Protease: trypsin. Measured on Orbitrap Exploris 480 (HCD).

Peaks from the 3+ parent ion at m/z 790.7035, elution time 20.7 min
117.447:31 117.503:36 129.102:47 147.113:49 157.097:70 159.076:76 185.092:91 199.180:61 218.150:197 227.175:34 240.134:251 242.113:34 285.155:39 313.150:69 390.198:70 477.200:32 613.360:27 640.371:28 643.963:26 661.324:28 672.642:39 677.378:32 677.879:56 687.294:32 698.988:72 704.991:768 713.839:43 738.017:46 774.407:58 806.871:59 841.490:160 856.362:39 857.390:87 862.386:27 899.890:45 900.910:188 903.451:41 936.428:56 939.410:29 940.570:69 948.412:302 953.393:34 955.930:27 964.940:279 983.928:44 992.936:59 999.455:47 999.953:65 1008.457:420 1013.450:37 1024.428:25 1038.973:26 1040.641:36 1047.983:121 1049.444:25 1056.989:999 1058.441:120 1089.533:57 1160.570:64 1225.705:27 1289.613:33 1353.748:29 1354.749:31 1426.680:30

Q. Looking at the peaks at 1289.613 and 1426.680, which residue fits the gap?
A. A residue mass of 137.059, that of histidine (H), matches the observed gap of 137.067.

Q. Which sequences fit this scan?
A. ASVPSGASTGEHEAWELRDGDAK
Match probability: 0.99
Other possibilities: -

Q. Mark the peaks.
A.
- y1-H2O+, 129.102
- y1+, 147.113
- internal PS-CO, 157.097
- b2+, 159.076
- internal PS, 185.092
- y2+, 218.150
- b3-H2O+, 240.134
- internal PSG, 242.113
- internal PSGA, 313.150
- y4+, 390.198
- y6+, 661.324
- y20+++, 704.991
- y12++, 713.839
- y21+++, 738.017
- y7+, 774.407
- y14++, 806.871
- y15++, 857.390
- y16++, 900.910
- y8+, 903.451
- y17++, 936.428
- y18-H2O++, 955.930
- y18++, 964.940
- y19-H2O++, 999.455
- y19-H2O++ isotope, 999.953
- y19++, 1008.457
- y20-H2O++, 1047.983
- y20++, 1056.989
- y9+, 1089.533
- y10+, 1160.570
- y11+, 1289.613
- y12+, 1426.680